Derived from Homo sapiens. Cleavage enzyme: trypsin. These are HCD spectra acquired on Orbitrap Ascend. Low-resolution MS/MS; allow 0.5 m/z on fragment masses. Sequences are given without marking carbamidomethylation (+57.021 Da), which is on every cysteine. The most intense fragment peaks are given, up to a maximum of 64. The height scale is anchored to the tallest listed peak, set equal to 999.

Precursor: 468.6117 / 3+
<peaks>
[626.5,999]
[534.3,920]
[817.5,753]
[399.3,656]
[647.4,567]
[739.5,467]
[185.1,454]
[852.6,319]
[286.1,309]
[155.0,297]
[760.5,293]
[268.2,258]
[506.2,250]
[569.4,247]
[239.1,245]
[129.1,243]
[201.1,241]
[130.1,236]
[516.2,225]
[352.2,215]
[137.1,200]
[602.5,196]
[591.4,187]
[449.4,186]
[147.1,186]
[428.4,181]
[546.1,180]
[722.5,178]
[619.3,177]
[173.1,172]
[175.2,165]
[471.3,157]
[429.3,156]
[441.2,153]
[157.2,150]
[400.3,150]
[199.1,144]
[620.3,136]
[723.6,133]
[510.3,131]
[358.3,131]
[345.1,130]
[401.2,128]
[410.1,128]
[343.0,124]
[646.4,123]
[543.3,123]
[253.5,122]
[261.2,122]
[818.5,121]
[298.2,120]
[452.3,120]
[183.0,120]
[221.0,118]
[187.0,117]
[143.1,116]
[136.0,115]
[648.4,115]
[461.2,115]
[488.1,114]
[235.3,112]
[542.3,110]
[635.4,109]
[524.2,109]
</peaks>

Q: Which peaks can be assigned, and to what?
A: 185.1 y1 +R[Label:13C(6)15N(4)], 286.1 y2 +T, 399.3 y3 +L, 569.4 y5 +VA, 626.5 y6 +G, 739.5 y7 +L, 852.6 y8 +L, 546.1 y10++ +TH, 602.5 y11++ +I, 201.1 b2 +EA, 268.2 y2-H2O, 452.3 y4-H2O, 183.0 b2-H2O, 534.3 b5-H2O, 647.4 b6-H2O, 760.5 b7-H2O, 173.1 a2, 400.3 y3 iso1, 648.4 b6-H2O iso1

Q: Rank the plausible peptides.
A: EAITHLLGVALTR[Label:13C(6)15N(4)] 0.99

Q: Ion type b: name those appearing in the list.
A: b2.

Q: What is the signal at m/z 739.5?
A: Peak at m/z 739.5, assigned y7: the last 7 residues (LGVALTR), charge 1+.